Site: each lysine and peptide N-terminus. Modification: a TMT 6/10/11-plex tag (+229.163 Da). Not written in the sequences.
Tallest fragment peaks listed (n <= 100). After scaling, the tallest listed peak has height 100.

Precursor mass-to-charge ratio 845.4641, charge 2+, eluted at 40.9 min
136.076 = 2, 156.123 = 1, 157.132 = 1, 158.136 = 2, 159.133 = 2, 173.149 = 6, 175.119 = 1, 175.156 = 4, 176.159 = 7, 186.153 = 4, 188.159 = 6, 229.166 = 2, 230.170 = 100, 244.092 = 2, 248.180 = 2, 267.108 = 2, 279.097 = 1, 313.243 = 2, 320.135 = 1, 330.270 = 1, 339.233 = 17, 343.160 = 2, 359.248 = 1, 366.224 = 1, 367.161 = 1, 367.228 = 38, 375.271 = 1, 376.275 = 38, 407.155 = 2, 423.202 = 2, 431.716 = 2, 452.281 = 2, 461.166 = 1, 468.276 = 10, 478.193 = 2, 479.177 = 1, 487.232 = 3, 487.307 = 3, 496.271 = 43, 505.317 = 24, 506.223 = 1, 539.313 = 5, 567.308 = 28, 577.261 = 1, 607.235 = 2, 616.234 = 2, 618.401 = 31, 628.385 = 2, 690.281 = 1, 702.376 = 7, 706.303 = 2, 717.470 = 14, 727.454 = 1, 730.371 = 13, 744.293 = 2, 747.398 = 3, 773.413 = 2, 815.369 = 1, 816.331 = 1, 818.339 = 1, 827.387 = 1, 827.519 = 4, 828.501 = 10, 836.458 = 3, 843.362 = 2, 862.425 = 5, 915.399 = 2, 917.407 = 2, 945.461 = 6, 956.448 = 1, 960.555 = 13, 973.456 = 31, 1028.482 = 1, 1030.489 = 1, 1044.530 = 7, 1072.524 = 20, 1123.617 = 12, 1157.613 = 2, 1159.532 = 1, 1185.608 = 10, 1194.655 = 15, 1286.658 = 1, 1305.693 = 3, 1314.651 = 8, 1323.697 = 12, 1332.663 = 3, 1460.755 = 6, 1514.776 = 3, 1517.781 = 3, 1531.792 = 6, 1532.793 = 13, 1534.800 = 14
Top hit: HEAYDQVLEK
Probability correct: 0.99
Modifications: only the fixed ones
Formula: C70[13C]8H122N16[15N]2O23
Theoretical neutral mass: 1688.9139 Da
Precursor error: -0.2 ppm
Intensity explained: 80%
Cleavages seen: 9 of 9
Protein match: Muscle-specific protein 300 kDa (Msp300, M9MRD1)
Position in protein: 3430-3439
Protein's organism: Drosophila melanogaster
Peak annotations: imm. Y = 136.076; whole tag = 230.170; int. DQ = 244.092; int. YD = 279.097; a1 = 339.233; int. DQV = 343.160; y1-NH3 = 359.248; b1 = 367.228; y1 = 376.275; int. YDQ = 407.155; b5++ = 423.202; a2 = 468.276; int. AYDQ = 478.193; int. EAYD = 479.177; b6++ = 487.232; y2-H2O = 487.307; b2 = 496.271; y2 = 505.317; int. YDQV = 506.223; a3 = 539.313; b3 = 567.308; y3 = 618.401; a4 = 702.376; y4 = 717.470; b4 = 730.371; b5-H2O = 827.387; y5-H2O = 827.519; y5-NH3 = 828.501; precursor-H2O++ = 836.458; a6 = 945.461; y6 = 960.555; b6 = 973.456; a7 = 1044.530; b7 = 1072.524; y7 = 1123.617; a8 = 1157.613; b8 = 1185.608; y8 = 1194.655; a9 = 1286.658; y9-H2O = 1305.693; b9 = 1314.651; y9 = 1323.697

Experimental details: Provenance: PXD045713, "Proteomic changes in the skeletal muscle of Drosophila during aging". Derived from Drosophila melanogaster. The sample: run type: fraction series; strain: w1118; material: thorax (skeletal muscle), male; mixed conditions: age 1 week and 8 weeks; fraction: 6. Cleavage enzyme: trypsin. Recorded with HCD fragmentation (instrument: Orbitrap Fusion).